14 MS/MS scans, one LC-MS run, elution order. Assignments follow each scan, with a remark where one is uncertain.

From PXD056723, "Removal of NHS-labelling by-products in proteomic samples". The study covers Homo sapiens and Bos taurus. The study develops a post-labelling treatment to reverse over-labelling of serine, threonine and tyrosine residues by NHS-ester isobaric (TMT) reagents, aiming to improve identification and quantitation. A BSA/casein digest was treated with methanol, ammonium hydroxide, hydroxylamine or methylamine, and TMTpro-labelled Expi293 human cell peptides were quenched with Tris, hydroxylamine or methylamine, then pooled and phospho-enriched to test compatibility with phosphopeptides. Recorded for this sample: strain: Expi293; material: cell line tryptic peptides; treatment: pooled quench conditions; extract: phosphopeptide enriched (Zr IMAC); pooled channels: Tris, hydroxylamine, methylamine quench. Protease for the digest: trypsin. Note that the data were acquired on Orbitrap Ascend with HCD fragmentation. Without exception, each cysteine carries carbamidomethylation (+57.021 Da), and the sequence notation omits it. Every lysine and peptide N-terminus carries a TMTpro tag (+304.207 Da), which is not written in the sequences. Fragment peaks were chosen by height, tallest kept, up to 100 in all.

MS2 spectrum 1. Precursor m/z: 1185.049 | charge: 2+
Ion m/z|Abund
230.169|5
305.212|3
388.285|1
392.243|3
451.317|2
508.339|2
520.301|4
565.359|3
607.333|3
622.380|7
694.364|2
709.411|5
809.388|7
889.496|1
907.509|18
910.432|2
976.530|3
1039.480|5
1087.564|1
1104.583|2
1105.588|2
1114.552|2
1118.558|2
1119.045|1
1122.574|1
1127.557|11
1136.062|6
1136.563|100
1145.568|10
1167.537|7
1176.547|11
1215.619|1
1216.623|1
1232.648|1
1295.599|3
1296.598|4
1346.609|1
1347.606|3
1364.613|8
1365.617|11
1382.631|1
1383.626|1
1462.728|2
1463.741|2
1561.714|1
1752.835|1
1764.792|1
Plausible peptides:
1. SQSSDTEQQS(+79.97)PTSGGGK	99%
Formula: C80[13C]14H156N23[15N]4O41P; Matched intensity: 47%
Assignments: {"305.21": "intact tag", "392.24": "b1", "451.32": "y1", "508.34": "y2", "520.30": "b2", "565.36": "y3", "607.33": "b3", "622.38": "y4", "694.36": "b4", "709.41": "y5", "809.39": "b5", "889.50": "y7-H2O", "907.51": "y7", "910.43": "b6", "976.53": "y8-H3PO4", "1039.48": "b7", "1104.58": "y9-H3PO4", "1105.59": "y9-H3PO4 M+1", "1136.06": "parent-H3PO4++", "1167.54": "b8", "1176.55": "parent-NH3++", "1232.65": "y10-H3PO4", "1295.60": "b9", "1296.60": "b9 M+1", "1364.61": "b10-H3PO4", "1365.62": "b10-H3PO4 M+1", "1462.73": "y12-H3PO4", "1463.74": "y12-H3PO4 M+1"}

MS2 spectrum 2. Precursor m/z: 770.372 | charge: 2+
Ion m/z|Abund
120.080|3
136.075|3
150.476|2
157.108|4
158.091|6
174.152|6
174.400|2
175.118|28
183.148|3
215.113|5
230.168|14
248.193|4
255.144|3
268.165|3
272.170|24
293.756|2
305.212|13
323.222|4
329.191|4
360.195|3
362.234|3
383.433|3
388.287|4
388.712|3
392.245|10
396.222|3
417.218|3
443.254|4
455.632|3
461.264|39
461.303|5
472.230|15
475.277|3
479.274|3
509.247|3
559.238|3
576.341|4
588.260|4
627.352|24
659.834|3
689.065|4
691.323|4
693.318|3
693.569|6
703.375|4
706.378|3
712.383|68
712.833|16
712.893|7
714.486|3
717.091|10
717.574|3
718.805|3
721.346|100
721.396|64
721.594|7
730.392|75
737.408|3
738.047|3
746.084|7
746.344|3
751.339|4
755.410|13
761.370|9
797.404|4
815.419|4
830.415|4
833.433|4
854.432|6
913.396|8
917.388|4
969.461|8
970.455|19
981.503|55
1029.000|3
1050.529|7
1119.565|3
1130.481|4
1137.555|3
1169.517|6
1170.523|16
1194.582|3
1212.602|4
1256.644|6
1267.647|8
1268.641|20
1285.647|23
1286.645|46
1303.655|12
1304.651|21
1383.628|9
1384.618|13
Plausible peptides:
1. SS(+79.97)PEQPIGQGR	99%
Formula: C55[13C]7H104N17[15N]2O24P; Matched intensity: 25%; From protein: Integrator complex subunit 1 (INTS1, Q8N201)
Assignments: {"157.11": "y1-H2O", "158.09": "y1-NH3", "175.12": "y1", "215.11": "y2-NH3", "268.17": "internal-PIG", "305.21": "intact tag", "360.20": "y3", "392.25": "b1", "396.22": "internal-QPIG", "417.22": "y4", "461.26": "b2-H3PO4", "559.24": "b2", "627.35": "y6", "755.41": "y7", "761.37": "parent-H2O++", "815.42": "b5-H3PO4", "913.40": "b5", "981.50": "y9", "1050.53": "y10-H3PO4", "1130.48": "y10-H2O", "1267.65": "b10-H3PO4"}

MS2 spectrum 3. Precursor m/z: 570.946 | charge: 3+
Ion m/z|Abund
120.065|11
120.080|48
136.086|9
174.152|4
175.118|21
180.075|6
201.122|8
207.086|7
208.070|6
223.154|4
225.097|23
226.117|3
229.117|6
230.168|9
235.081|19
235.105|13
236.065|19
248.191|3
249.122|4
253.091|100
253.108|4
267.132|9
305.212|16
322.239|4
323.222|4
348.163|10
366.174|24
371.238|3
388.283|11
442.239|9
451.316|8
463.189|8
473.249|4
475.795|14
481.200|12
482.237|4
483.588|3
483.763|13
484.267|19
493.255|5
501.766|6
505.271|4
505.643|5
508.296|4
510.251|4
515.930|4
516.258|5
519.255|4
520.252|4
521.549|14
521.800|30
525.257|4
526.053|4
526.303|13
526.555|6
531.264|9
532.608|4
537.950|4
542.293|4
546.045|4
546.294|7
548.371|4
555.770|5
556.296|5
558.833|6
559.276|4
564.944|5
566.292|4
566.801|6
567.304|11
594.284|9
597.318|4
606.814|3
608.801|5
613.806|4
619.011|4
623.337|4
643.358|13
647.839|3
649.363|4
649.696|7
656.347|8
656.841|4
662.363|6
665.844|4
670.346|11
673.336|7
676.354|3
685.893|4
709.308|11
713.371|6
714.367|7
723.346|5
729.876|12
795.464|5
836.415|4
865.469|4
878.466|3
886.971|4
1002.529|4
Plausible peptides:
1. CEDGEMFSK	80%
Assignments: {"120.08": "imm F", "305.21": "intact tag", "451.32": "y1", "473.25": "y5++", "493.26": "y6-NH3++", "501.77": "y6++", "559.28": "y7++", "564.94": "parent-H2O+++", "566.29": "a2", "594.28": "b2", "709.31": "b3", "1002.53": "y6"}

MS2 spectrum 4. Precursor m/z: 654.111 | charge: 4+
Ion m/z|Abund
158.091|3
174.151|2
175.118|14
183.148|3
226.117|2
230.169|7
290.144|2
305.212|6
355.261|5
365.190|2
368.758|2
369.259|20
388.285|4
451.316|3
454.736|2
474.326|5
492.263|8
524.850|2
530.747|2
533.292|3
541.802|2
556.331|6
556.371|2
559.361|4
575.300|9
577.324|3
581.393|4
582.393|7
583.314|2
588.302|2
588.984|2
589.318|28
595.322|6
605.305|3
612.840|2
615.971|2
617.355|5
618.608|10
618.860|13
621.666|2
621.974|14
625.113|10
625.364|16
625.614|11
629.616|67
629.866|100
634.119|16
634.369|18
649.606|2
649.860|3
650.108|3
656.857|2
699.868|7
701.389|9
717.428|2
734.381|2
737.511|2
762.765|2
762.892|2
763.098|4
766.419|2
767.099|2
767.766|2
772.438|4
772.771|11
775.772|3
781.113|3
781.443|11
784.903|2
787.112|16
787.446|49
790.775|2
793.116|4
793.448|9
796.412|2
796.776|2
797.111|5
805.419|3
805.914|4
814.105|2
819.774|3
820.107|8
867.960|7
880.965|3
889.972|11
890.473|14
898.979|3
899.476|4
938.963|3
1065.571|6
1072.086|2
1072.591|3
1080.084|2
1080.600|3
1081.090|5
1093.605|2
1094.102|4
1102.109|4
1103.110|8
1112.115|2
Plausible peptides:
1. KPLTS(+79.97)SSAAPQRPISTQR	90%
Formula: C97[13C]14H192N29[15N]4O36P; Matched intensity: 40%; From protein: Microtubule-associated protein RP/EB family member 1 (MAPRE1, Q15691)
Assignments: {"158.09": "y1-NH3", "175.12": "y1", "305.21": "intact tag", "369.26": "b1++", "474.33": "b3++", "524.85": "b4++", "533.29": "y9-NH3++", "541.80": "y9++", "559.36": "b5-H3PO4++", "577.32": "y10++", "612.84": "y11++", "629.62": "parent-H3PO4++++", "629.87": "parent-H3PO4++++ M+1", "649.61": "parent-H2O++++", "649.86": "parent-NH3++++", "650.11": "parent-NH3++++ M+1", "699.87": "y13++", "701.39": "y6", "717.43": "b9-H3PO4++", "734.38": "y14-H3PO4++", "737.51": "b1", "766.42": "b9++", "784.90": "y15-H3PO4++", "889.97": "y17-H3PO4++", "890.47": "y17-H3PO4++ M+1", "938.96": "y17++", "1065.57": "y9-NH3"}

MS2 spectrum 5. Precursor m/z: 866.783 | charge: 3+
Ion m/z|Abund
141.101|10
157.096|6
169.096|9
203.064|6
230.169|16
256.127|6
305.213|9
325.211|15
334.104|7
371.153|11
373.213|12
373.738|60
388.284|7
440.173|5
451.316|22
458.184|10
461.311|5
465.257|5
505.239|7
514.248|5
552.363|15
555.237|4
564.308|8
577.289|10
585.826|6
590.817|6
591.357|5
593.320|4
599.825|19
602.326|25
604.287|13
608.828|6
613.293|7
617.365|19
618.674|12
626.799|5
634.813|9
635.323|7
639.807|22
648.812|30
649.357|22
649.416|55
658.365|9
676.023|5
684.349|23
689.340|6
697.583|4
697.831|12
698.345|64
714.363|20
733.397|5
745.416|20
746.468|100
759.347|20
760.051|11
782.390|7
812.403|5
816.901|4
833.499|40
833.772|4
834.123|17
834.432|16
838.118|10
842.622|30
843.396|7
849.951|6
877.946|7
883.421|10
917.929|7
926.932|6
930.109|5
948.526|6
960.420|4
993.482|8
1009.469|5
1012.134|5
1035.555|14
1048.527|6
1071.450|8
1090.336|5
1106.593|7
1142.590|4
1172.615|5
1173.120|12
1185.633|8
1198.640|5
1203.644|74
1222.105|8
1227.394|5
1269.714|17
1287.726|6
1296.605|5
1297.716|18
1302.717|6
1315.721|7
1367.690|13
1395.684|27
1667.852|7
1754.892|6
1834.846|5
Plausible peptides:
1. RS(+79.97)SQPSPTAVPASDSPPTK	50%
2. RSS(+79.97)QPSPTAVPASDSPPTK	50%
Too few site-determining ions to place the modification firmly.
From protein: MAP7 domain-containing protein 1 (MAP7D1, Q3KQU3)
Assignments, assuming the first: {"141.10": "internal-PA-CO", "169.10": "internal-PA", "203.06": "internal-SD", "256.13": "internal-PAS", "305.21": "intact tag", "325.21": "y3++", "371.15": "internal-PASD", "373.21": "b4-H3PO4++", "373.74": "y4++", "451.32": "y1", "458.18": "internal-PASDS", "461.31": "b1", "465.26": "b6-H3PO4++", "505.24": "b6-H2O++", "514.25": "b6++", "552.36": "y2", "555.24": "internal-PASDSP", "564.31": "b8-H3PO4++", "593.32": "y9-H2O++", "599.83": "b9-H3PO4++", "602.33": "y9++", "604.29": "b8-H2O++", "613.29": "b8++", "617.37": "b3-H3PO4", "639.81": "b9-H2O++", "648.81": "b9++", "649.36": "b10-H3PO4++", "649.42": "y3", "689.34": "b10-H2O++", "698.35": "b10++", "733.40": "b12-H3PO4++", "745.42": "b4-H3PO4", "746.47": "y4", "782.39": "b12++", "816.90": "b13-H2O++", "833.50": "y5", "834.12": "parent-H3PO4+++", "834.43": "b14-H3PO4++", "843.40": "b4", "877.95": "b15-H3PO4++", "883.42": "b14++", "917.93": "b15-H2O++", "926.93": "b15++", "948.53": "y6", "1009.47": "b6-H2O", "1035.56": "y7", "1106.59": "y8", "1185.63": "y9-H2O", "1198.64": "b9-H3PO4", "1203.64": "y9", "1296.61": "b9", "1297.72": "b10-H3PO4", "1302.72": "y10", "1367.69": "a10", "1395.68": "b10", "1667.85": "b14-H3PO4", "1754.89": "b15-H3PO4", "1834.85": "b15-H2O"}

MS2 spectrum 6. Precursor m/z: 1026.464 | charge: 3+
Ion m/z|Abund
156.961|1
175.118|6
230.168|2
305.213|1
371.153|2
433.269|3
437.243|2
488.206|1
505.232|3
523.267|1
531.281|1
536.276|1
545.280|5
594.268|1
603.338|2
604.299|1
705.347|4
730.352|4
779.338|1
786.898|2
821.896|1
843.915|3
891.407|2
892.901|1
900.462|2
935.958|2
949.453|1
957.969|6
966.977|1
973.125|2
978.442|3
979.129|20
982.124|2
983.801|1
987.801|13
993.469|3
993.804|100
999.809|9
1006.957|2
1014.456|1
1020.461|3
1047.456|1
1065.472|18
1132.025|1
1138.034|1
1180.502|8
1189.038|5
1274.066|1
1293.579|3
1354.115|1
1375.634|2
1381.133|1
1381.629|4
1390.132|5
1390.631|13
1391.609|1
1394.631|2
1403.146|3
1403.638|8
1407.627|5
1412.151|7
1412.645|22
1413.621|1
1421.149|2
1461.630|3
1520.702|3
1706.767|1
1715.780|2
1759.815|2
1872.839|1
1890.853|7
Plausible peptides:
1. QTS(+79.97)NRSEPSGEINIDSSGETVGSGER	75%
2. QT(+79.97)SNRSEPSGEINIDSSGETVGSGER	20%
Too few site-determining ions to place the modification firmly.
From protein: Condensin-2 complex subunit D3 (NCAPD3, P42695)
Assignments, assuming the first: {"175.12": "y1", "305.21": "intact tag", "371.15": "internal-EPSG", "433.27": "b1", "437.24": "b5-H3PO4++", "488.21": "y5-NH3", "505.23": "y5", "545.28": "b7-H3PO4++", "594.27": "b7++", "603.34": "b3-H3PO4", "604.30": "y6", "705.35": "y7", "730.35": "b11-H3PO4++", "779.34": "b11++", "786.90": "b12-H3PO4++", "843.92": "b13-H3PO4++", "891.41": "y9", "892.90": "b13++", "900.46": "b14-H3PO4++", "949.45": "b14++", "957.97": "b15-H3PO4++", "978.44": "y10", "993.80": "parent-H3PO4+++", "1006.96": "b15++", "1020.46": "parent-H2O+++", "1047.46": "y11-H2O", "1065.47": "y11", "1132.03": "y22++", "1138.03": "b19-H3PO4++", "1180.50": "y12", "1189.04": "y23++", "1274.07": "y25-H3PO4++", "1293.58": "y13", "1403.15": "b25-H3PO4++", "1403.64": "b25-H3PO4++ M+1", "1407.63": "y14", "1520.70": "y15", "1706.77": "y17", "1872.84": "y19-H2O", "1890.85": "y19"}

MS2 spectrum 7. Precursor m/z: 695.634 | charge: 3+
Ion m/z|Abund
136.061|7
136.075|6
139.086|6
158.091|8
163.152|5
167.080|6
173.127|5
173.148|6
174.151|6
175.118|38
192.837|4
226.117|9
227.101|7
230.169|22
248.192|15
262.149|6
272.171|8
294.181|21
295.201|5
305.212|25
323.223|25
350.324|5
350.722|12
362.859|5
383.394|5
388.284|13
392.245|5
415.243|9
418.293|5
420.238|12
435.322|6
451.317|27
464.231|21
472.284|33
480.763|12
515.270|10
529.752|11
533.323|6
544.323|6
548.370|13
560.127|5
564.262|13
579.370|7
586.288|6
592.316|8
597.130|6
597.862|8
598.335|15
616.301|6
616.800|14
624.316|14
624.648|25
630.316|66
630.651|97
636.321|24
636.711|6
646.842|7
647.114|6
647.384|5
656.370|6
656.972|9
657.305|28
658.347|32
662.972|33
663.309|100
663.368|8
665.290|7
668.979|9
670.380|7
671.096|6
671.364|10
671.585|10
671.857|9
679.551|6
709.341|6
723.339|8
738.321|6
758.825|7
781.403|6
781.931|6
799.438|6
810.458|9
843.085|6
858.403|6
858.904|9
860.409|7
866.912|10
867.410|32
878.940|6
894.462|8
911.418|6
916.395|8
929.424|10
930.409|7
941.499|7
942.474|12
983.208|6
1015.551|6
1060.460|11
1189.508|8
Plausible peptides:
1. RGS(+79.97)LEMS(+79.97)SDGEPLSR	98%
Formula: C72[13C]7H136N22[15N]2O35P2S; Matched intensity: 24%
Assignments: {"158.09": "y1-NH3", "175.12": "y1", "262.15": "y2", "294.18": "b3-H3PO4++", "305.21": "intact tag", "350.72": "b4-H3PO4++", "415.24": "b5-H3PO4++", "464.23": "b5++", "472.28": "y4", "480.76": "b6-H3PO4++", "529.75": "b6++", "564.26": "b7-H3PO4++", "658.35": "y6", "662.97": "parent-H3PO4+++", "665.29": "b9-H3PO4++", "860.41": "y8", "929.42": "y9-H3PO4", "1060.46": "y10-H3PO4", "1189.51": "y11-H3PO4"}

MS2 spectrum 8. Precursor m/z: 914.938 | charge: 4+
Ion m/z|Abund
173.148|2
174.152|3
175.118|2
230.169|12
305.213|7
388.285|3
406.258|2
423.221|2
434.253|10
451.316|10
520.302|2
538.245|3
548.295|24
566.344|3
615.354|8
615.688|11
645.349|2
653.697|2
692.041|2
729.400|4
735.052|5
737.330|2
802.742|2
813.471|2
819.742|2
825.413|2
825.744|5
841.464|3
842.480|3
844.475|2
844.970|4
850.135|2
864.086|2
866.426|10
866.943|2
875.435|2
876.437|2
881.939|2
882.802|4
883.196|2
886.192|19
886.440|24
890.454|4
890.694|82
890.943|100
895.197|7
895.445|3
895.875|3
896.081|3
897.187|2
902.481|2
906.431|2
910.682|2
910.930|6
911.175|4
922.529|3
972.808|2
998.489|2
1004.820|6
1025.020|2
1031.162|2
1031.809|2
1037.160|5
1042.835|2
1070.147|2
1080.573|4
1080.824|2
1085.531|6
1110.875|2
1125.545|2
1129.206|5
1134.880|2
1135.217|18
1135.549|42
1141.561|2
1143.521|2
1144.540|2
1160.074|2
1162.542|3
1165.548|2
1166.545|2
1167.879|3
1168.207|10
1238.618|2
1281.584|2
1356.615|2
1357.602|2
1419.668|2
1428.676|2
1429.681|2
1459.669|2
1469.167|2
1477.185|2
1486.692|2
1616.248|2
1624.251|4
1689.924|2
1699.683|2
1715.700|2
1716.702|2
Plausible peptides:
1. ENPPVEDSS(+79.97)DEDDKRNQGNLYDK	55%
2. ENPPVEDS(+79.97)SDEDDKRNQGNLYDK	45%
Too few site-determining ions to place the modification firmly.
From protein: Dolichyl-diphosphooligosaccharide--protein glycosyltransferase subunit STT3B (STT3B, Q8TCJ2)
Assignments, assuming the first: {"305.21": "intact tag", "406.26": "a1", "434.25": "b1", "451.32": "y1", "520.30": "a2", "548.30": "b2", "566.34": "y2", "615.35": "y10+++", "615.69": "y10+++ M+1", "645.35": "b3", "653.70": "y11+++", "692.04": "y12+++", "729.40": "y3", "735.05": "y13+++", "813.47": "a5", "841.46": "b5", "842.48": "y4", "890.45": "parent-H3PO4++++", "910.68": "parent-NH3++++", "910.93": "parent-NH3++++ M+1", "911.18": "parent-NH3++++ M+2", "922.53": "y10++", "1037.16": "y21+++", "1085.53": "b7", "1238.62": "y8-NH3", "1356.62": "b10-H3PO4", "1715.70": "b13-H3PO4", "1716.70": "b13-H3PO4 M+1"}

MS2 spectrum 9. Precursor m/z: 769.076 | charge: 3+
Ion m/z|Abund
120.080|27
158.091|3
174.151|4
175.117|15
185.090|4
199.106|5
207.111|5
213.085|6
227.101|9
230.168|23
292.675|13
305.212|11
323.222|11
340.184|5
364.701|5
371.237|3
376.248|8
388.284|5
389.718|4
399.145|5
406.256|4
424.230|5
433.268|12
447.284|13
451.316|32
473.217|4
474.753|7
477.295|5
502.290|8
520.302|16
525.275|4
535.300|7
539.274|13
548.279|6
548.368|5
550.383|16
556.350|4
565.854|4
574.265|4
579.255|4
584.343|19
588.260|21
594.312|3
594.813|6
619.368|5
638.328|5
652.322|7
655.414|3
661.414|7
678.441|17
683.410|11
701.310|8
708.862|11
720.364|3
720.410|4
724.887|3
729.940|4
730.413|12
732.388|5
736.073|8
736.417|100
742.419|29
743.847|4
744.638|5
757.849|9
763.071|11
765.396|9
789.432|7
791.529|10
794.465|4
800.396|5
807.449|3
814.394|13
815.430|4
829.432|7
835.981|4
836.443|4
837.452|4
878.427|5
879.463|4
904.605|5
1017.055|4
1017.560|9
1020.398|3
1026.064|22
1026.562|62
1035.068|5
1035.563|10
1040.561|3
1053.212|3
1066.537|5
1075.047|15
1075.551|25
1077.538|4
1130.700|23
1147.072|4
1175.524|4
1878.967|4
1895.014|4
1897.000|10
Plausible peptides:
1. TESRS(+79.97)TEPELIQVK	90%
2. TES(+79.97)RSTEPELIQVK	5%
Too few site-determining ions to place the modification firmly.
Formula: C84[13C]14H168N21[15N]4O35P; Matched intensity: 40%; From protein: Neutral amino acid transporter B(0) (SLC1A5, Q15758)
Assignments, assuming the first: {"305.21": "intact tag", "340.18": "internal-PEL", "389.72": "b4++", "406.26": "b1", "424.23": "b5-H3PO4++", "451.32": "y1", "473.22": "b5++", "474.75": "b6-H3PO4++", "535.30": "b2", "539.27": "b7-H3PO4++", "550.38": "y2", "565.85": "y7++", "579.26": "b7-H2O++", "588.26": "b7++", "652.32": "b9-H3PO4++", "661.41": "y3-NH3", "678.44": "y3", "701.31": "b9++", "708.86": "b10-H3PO4++", "736.42": "parent-H3PO4+++", "757.85": "b10++", "763.07": "parent-H2O+++", "765.40": "b11-H3PO4++", "791.53": "y4", "814.39": "b11++", "829.43": "b12-H3PO4++", "878.43": "b12++", "904.61": "y5", "1077.54": "b7-H3PO4", "1130.70": "y7", "1175.52": "b7"}

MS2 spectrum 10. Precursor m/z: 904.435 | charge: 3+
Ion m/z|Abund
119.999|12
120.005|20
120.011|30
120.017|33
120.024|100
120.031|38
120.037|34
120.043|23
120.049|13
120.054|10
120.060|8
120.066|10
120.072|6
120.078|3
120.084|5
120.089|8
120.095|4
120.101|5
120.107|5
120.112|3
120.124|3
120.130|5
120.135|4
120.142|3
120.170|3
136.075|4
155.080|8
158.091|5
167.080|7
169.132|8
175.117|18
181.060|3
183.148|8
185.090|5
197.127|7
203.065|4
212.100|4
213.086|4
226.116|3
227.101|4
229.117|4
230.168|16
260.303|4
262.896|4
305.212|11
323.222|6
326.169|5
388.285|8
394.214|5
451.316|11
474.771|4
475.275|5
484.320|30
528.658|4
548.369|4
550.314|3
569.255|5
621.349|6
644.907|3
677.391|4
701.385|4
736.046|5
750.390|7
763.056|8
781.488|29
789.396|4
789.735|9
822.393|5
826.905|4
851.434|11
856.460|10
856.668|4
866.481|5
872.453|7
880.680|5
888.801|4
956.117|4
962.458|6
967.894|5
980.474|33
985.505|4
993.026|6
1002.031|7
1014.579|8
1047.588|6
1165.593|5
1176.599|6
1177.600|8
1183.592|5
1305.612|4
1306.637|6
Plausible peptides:
1. SGTAETEPVEQDS(+79.97)SQPSLPLVR	45%
2. SGTAETEPVEQDSS(+79.97)QPSLPLVR	45%
Too few site-determining ions to place the modification firmly.
From protein: TP53-binding protein 1 (TP53BP1, Q12888)
Assignments, assuming the first: {"158.09": "y1-NH3", "175.12": "y1", "305.21": "intact tag", "484.32": "y4", "550.31": "b3", "621.35": "b4", "750.39": "b5", "781.49": "y7", "851.43": "b6", "980.47": "b7", "1176.60": "b9", "1177.60": "b9 M+1"}

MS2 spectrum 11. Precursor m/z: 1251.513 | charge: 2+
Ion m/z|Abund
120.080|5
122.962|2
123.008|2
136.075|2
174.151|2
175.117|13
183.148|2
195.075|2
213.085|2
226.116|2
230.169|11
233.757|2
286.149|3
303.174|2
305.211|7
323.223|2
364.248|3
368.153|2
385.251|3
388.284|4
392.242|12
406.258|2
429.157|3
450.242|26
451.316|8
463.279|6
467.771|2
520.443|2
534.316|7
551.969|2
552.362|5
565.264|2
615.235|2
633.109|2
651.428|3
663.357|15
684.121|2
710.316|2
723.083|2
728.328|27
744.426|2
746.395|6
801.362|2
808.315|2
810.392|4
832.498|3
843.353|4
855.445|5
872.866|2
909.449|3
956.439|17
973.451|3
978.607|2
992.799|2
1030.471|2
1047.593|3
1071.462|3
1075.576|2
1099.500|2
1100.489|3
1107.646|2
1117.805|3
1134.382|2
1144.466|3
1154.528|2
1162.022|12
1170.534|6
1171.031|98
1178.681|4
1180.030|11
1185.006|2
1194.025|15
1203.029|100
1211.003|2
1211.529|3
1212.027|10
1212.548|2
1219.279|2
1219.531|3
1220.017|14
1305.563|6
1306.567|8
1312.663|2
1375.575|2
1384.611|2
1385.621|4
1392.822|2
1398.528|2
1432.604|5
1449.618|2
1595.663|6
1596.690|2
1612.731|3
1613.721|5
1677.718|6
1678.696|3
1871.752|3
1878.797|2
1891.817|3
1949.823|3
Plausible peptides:
1. SAAEM(+15.99)YGS(+79.97)SFDLDYDFQR	98%
Formula: C100[13C]7H154N23[15N]2O40PS; Matched intensity: 29%
Assignments: {"120.08": "imm F", "136.08": "imm Y", "175.12": "y1", "286.15": "y2-NH3", "303.17": "y2", "305.21": "intact tag", "364.25": "a1", "392.24": "b1", "450.24": "y3", "463.28": "b2", "534.32": "b3", "565.26": "y4", "663.36": "b4", "710.32": "y5-H2O", "728.33": "y5", "746.40": "b5-CH4SO", "810.39": "b5", "843.35": "y6", "909.45": "b6-CH4SO", "956.44": "y7", "973.45": "b6", "1030.47": "b7", "1071.46": "y8", "1099.50": "b8-H3PO4", "1305.56": "y10", "1306.57": "y10 M+1"}

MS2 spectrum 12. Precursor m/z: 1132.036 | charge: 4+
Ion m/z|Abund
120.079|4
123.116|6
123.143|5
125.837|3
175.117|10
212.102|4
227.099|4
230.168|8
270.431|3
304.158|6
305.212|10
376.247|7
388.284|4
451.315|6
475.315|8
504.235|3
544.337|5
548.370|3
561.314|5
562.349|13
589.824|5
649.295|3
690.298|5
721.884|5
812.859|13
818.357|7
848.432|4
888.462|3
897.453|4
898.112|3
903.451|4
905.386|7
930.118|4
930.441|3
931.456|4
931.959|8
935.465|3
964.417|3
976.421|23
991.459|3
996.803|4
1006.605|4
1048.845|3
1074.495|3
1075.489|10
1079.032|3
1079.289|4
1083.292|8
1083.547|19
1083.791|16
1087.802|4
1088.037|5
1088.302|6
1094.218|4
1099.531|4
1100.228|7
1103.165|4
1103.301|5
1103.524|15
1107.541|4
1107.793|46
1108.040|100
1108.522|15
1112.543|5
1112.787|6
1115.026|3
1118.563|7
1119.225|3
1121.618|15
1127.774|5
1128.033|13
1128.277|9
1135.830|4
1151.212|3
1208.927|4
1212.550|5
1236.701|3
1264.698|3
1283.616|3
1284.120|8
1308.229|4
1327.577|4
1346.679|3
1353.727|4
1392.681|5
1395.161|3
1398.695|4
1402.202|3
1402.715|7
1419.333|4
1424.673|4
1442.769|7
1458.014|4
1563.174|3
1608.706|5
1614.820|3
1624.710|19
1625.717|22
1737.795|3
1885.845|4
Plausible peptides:
1. AVSPPHLDGPPS(+79.97)PRS(+79.97)PVIGSEVFLPNSNHVASGAGEAEER	85%
Formula: C184[13C]7H301N53[15N]2O68P2; Matched intensity: 38%; From protein: Protein PML (PML, P29590)
Assignments: {"120.08": "imm F", "175.12": "y1", "304.16": "y2", "305.21": "intact tag", "376.25": "b1", "475.32": "b2", "504.24": "y4", "544.34": "b3-H2O", "561.31": "b8++", "562.35": "b3", "589.82": "b9++", "649.30": "internal-PNSNHV", "690.30": "y6", "812.86": "y16++", "818.36": "y8", "905.39": "y9", "930.12": "b23+++", "931.46": "b15-H3PO4++", "931.96": "b15-H3PO4++ M+1", "976.42": "y10", "1075.49": "y11", "1107.54": "parent-H3PO4++++", "1121.62": "b8", "1127.77": "parent-NH3++++", "1128.03": "parent-NH3++++ M+1", "1128.28": "parent-NH3++++ M+2", "1212.55": "y12", "1283.62": "y25++", "1284.12": "y25++ M+1", "1402.20": "b24-H3PO4++", "1402.72": "b24-H3PO4++ M+1", "1624.71": "y16", "1625.72": "y30++", "1737.80": "y17"}

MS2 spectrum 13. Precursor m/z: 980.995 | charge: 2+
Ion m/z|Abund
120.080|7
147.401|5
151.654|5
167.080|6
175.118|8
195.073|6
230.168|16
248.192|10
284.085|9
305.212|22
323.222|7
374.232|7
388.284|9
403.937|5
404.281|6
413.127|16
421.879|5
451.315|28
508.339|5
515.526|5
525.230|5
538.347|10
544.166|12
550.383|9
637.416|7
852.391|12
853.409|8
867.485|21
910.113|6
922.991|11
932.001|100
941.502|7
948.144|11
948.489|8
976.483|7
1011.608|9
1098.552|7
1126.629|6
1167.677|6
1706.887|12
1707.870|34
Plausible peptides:
1. S(+79.97)FSEDVFQSVK	90%
2. SFS(+79.97)EDVFQSVK	10%
Too few site-determining ions to place the modification firmly.
Formula: C73[13C]14H136N15[15N]4O29P; Matched intensity: 40%; From protein: A-kinase anchor protein 11 (AKAP11, Q9UKA4)
Assignments, assuming the first: {"120.08": "imm F", "305.21": "intact tag", "451.32": "y1", "550.38": "y2", "637.42": "y3", "852.39": "b5-H3PO4", "932.00": "parent-H3PO4++", "1011.61": "y6", "1126.63": "y7"}

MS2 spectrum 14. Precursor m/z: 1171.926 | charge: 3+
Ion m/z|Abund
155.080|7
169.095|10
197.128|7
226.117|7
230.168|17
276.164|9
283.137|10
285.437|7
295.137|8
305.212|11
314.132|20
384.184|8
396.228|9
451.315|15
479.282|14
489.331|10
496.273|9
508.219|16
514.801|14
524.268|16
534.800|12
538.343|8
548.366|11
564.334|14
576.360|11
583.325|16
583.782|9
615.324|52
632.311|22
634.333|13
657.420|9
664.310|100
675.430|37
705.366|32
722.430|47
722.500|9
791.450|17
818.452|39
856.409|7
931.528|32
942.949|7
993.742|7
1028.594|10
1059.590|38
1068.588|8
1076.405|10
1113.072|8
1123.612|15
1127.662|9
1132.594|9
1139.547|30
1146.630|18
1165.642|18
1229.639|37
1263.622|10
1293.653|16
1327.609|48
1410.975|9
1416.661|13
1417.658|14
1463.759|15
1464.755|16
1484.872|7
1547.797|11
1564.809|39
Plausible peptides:
1. EAEALLQSM(+15.99)GLTPESPIVPPPM(+15.99)S(+79.97)PSSK	99%
Formula: C138[13C]14H252N31[15N]4O52PS2; Matched intensity: 61%; From protein: Isoform 2B of Cytoplasmic dynein 1 intermediate chain 2 (DYNC1I2, Q13409-2)
Assignments: {"197.13": "internal-VP", "305.21": "intact tag", "314.13": "internal-PES", "396.23": "y5-H3PO4++", "451.32": "y1", "524.27": "internal-PESPI", "538.34": "y2", "615.32": "y9-H3PO4++", "632.31": "y9-CH4SO++", "634.33": "b3", "664.31": "y9++", "705.37": "b4", "722.43": "y4", "791.45": "y5-H3PO4", "818.45": "b5", "931.53": "b6", "1059.59": "b7", "1132.59": "y8-H3PO4", "1146.63": "b8", "1229.64": "y9-H3PO4", "1263.62": "y9-CH4SO", "1293.65": "b9", "1327.61": "y9", "1463.76": "b11", "1464.76": "b11 M+1", "1547.80": "b12-NH3", "1564.81": "b12"}